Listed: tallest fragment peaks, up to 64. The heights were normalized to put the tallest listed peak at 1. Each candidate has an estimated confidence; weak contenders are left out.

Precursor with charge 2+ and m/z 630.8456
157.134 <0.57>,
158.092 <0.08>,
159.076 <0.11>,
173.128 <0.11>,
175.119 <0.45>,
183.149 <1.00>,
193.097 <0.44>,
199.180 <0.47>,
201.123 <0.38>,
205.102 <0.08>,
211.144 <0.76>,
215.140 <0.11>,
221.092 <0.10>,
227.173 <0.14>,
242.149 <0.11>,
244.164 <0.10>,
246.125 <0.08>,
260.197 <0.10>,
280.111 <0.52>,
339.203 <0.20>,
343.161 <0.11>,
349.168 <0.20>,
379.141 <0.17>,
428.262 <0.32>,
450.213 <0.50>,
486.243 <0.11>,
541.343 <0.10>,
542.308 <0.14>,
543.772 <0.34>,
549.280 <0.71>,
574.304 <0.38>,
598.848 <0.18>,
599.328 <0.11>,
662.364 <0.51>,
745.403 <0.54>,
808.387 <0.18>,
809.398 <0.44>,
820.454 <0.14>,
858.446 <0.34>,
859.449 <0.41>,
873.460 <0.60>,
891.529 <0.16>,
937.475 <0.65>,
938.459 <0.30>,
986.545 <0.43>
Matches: {"LPIQM[+15.9949]IVTC[+71.0371]R": "90%"}
Modified residues: oxidation on M5 and propionamide on C9 | Chemical formula: C54H97N15O15S2 | Theoretical neutral mass: 1259.6730 Da | Explained intensity: 55% | Backbone bonds with an ion: 8 of 9 | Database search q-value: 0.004
Annotation:
y1-NH3	158.092
VT-CO internal	173.128
y1	175.119
a2	183.149
VT internal	201.123
b2	211.144
IQ internal	242.149
PIQ internal	339.203
y2	349.168
y3	450.213
y4	549.280
y9^2	574.304
precursor-CH4SO^2	598.848
b5	599.328
y5	662.364
y6-CH4SO	745.403
y6	809.398
y7-CH4SO	873.460
y8-CH4SO	986.545

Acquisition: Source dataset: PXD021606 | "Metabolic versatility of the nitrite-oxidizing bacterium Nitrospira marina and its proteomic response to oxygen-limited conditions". The sample analysed here came from Nitrospira marina Nb-295. Sample details: strain: Nb-295; material: cells. The peptides result from digestion with trypsin. The peptides were measured on Q Exactive.